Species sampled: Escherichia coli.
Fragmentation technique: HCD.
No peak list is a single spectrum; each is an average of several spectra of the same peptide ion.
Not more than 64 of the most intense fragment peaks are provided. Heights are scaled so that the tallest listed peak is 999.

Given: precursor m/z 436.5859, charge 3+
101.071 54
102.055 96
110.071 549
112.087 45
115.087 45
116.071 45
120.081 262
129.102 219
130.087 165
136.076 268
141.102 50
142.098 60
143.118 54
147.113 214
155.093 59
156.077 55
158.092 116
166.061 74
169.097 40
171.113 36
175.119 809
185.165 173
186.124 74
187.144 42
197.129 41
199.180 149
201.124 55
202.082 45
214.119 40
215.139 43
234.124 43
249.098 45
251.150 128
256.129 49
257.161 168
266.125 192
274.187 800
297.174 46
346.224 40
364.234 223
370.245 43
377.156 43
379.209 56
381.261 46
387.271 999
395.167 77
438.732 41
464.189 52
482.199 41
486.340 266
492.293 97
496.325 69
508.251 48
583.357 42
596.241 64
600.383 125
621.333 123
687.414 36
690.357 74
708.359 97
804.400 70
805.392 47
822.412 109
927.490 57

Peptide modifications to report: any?
No reportable modification.

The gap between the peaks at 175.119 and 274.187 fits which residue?
The peaks are 99.068 apart, matching valine (V) with residue mass 99.068.

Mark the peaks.
175.12: y1 +R, 274.19: y2 +V, 387.27: y3 +I, 486.34: y4 +V, 600.38: y5 +N, 687.41: y6 +S, 364.23: b3 +LIH, 492.29: b4 +Q, 621.33: b5 +E, 822.41: b7 +SN, 158.09: y1-NH3, 257.16: y2-NH3, 370.25: y3-NH3, 583.36: y5-NH3, 927.49: y8-NH3, 346.22: b3-H2O, 690.36: b6-H2O, 804.40: b7-H2O, 199.18: a2, 186.12: NV-CO internal, 202.08: SN internal, 214.12: NV internal, 251.15: IH internal, 266.13: HQ internal, 377.16: HQE-H2O internal, 379.21: IHQ internal, 395.17: HQE internal, 482.20: HQES internal, 508.25: IHQE internal, 101.07: imm Q, 102.06: imm E, 110.07: imm H, 112.09: imm R-NH3, 805.39: b7-H2O isotope

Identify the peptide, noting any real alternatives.
#1 LIHQESNVIVR 98%

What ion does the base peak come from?
m/z: 387.271 | Ion: y3 | Description: the last 3 residues (IVR), charge 1+

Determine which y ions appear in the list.
y1, y2, y3, y4, y5 and y6.

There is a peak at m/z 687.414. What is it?
The peak at m/z 687.414 is y6: the last 6 residues (SNVIVR), charge 1+.

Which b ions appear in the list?
b3, b4, b5 and b7.